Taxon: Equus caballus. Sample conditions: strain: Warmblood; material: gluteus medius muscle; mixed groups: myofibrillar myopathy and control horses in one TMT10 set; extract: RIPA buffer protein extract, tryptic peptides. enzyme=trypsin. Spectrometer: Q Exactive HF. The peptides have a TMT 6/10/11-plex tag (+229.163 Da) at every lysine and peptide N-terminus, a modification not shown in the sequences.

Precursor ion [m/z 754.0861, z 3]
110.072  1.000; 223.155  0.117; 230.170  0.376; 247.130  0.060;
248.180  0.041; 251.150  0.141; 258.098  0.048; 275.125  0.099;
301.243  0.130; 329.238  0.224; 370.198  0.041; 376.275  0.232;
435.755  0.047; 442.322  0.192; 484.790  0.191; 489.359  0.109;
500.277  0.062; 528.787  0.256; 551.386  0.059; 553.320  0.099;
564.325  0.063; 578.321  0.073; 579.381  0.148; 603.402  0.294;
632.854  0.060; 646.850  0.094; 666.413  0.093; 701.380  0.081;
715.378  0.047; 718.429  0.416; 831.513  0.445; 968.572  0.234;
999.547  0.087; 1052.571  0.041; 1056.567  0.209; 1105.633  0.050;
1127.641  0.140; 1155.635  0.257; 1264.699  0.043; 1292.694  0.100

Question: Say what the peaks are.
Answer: 110.072 = Imm-H | 831.513 = y5 | 718.429 = y4 | 230.170 = tag ion | 603.402 = y3 | 1155.635 = b9 | 528.787 = b8^2 | 968.572 = y6 | 376.275 = y1 | 329.238 = b1 | 1056.567 = b8 | 442.322 = b2 | 484.790 = y6^2 | 579.381 = b3 | 251.150 = internal LH | 1127.641 = a9 | 301.243 = a1 | 223.155 = internal LH-CO | 489.359 = y2 | 1292.694 = b10 | 553.320 = y7^2 | 275.125 = internal HH | 646.850 = b10^2 | 666.413 = b4 | 999.547 = b7 | 578.321 = b9^2 | 500.277 = b7^2 | 247.130 = internal HH-CO | 551.386 = a3 | 1105.633 = y7 | 715.378 = b11^2 | 435.755 = b6^2 | 1264.699 = a10

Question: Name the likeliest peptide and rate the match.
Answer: VLHSFGEGVHHLDNLK
Est. probability: 99%